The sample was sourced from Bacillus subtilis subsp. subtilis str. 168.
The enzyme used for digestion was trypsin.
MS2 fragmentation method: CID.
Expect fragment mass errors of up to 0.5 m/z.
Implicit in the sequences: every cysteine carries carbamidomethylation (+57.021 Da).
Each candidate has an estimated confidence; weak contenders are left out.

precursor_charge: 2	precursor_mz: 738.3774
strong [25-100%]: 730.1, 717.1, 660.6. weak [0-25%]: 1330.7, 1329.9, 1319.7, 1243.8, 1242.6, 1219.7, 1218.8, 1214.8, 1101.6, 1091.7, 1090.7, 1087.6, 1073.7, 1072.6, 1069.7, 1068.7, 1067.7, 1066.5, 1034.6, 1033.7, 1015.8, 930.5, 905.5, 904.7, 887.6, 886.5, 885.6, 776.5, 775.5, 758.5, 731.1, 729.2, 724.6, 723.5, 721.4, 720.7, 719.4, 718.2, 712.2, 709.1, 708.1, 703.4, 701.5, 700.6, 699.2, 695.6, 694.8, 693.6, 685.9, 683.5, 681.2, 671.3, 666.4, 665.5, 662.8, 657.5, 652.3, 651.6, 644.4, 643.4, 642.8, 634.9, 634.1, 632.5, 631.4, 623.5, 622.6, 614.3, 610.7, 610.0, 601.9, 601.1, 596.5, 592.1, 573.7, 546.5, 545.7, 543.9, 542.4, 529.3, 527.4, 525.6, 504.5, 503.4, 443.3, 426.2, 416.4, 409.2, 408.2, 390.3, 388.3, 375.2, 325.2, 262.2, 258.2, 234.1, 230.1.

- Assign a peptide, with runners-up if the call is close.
  * [Carbamyl]-ITQGEEGSQIRSK (probable)

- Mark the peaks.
  390.3  y3
443.3  b4
503.4  y4
504.5  y4 M+1
601.1  y11-H2O(2+)
610.0  y11(2+)
631.4  y5
632.5  y5 M+1
651.6  y12-H2O(2+)
660.6  y12(2+)
729.2  p-H2O(2+)
775.5  y7
776.5  y7 M+1
904.7  y8
905.5  y8 M+1
1015.8  y9-H2O
1033.7  y9
1034.6  y9 M+1
1072.6  y10-H2O
1073.7  y10-H2O M+1
1090.7  y10
1091.7  y10 M+1
1218.8  y11
1219.7  y11 M+1

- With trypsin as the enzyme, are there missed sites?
  Cleavage did not occur after R11; the total is 1.

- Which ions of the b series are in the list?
  b4.